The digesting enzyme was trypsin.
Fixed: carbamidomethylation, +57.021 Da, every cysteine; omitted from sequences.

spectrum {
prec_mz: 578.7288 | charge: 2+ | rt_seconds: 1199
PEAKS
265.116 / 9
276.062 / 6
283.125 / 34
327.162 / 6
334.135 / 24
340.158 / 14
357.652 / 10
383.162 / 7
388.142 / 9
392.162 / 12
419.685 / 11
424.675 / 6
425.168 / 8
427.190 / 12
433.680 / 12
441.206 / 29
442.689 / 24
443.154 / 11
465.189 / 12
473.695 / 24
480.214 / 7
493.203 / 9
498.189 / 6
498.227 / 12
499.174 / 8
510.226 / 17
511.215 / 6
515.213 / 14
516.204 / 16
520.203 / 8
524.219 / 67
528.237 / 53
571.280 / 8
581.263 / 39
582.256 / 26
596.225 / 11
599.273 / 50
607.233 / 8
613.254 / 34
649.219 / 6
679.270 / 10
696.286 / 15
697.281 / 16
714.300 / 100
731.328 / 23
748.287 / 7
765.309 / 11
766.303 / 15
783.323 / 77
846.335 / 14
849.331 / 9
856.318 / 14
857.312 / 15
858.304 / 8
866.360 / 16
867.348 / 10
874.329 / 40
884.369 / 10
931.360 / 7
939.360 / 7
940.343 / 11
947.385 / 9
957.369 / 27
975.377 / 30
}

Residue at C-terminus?
Tyrosine (Y)

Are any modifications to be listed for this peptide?
No modifications to list.

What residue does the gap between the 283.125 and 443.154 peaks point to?
Gap of 160.029 observed, consistent with residue mass 160.031 for cysteine (C) with carbamidomethylation.

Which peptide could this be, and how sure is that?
{"TPQNSADCTY": 0.95}

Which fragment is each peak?
265.116	y2-H2O
276.062	int(DC)
283.125	y2
327.162	b3
340.158	int(PQN)
388.142	int(NSAD)
427.190	int(PQNS)
441.206	b4
443.154	y3
498.227	int(PQNSA)
510.226	b5-H2O
511.215	b5-NH3
528.237	b5
571.280	a6
581.263	b6-H2O
599.273	b6
613.254	int(PQNSAD)
696.286	b7-H2O
714.300	b7
846.335	a8
856.318	b8-H2O
874.329	b8
940.343	y8-H2O
947.385	a9
957.369	b9-H2O
975.377	b9

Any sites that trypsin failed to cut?
None present.

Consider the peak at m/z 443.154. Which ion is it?
m/z 443.154 is due to y3, that is, the last 3 residues (CTY), charge 1+.